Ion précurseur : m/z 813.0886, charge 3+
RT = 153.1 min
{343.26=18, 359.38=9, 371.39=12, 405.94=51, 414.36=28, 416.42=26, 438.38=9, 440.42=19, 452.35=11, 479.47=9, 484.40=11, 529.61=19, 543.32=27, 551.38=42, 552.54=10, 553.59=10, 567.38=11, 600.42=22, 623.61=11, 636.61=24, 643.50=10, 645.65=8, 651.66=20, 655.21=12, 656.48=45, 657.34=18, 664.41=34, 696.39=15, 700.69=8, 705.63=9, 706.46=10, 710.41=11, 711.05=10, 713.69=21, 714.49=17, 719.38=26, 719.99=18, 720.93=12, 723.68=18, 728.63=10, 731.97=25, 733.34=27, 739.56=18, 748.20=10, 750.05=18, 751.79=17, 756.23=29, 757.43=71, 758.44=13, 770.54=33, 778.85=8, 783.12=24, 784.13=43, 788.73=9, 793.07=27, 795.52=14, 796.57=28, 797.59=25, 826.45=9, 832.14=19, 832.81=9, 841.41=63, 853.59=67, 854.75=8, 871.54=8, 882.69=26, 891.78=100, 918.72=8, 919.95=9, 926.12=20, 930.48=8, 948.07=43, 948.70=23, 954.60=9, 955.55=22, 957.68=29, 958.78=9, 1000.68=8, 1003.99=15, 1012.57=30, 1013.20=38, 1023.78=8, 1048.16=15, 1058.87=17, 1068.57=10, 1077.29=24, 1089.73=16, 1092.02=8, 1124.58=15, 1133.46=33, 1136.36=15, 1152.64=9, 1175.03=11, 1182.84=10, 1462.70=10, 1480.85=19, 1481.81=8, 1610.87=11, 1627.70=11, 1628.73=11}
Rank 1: [+43.0058]-ELGAELTSEYQDTFPLAIGVLK
Confidence: fairly high
Molecular formula: C110H173N25O37
Monoisotopic mass: 2436.2424 Da
Cleavages seen: 16 of 21
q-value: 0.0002
Taxon: Bacillus subtilis
Measured neutral mass: 2436.244 Da
Annotation:
891.78 y16++
757.43 b7+
841.41 y15++
405.94 y8++
656.48 b6+
948.07 y17++
1133.46 y21++
1012.57 y18++
957.68 y9+
414.36 b4+
733.34 y13++
543.32 b5+
416.42 y4+
600.42 y6+
713.69 y7+
651.66 y12++
657.34 b6+ 13C
343.26 b3+
1058.87 y10+
1089.73 b20++
1048.16 y19++
758.44 b7+ 13C
1462.70 b13-H2O+
359.38 y3+
479.47 y9++
958.78 y9+ 13C
826.45 b8-H2O+

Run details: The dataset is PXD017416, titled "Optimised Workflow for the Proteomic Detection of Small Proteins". In terms of species, the sample is from Bacillus subtilis subsp. subtilis str. 168. The sample: strain: 168 trp+; material: cells; extract: Lys-C digest; method: LTQ Orbitrap Elite, CID. Fragmented by CID. Fragment masses are of low resolution, good to about 0.5 m/z.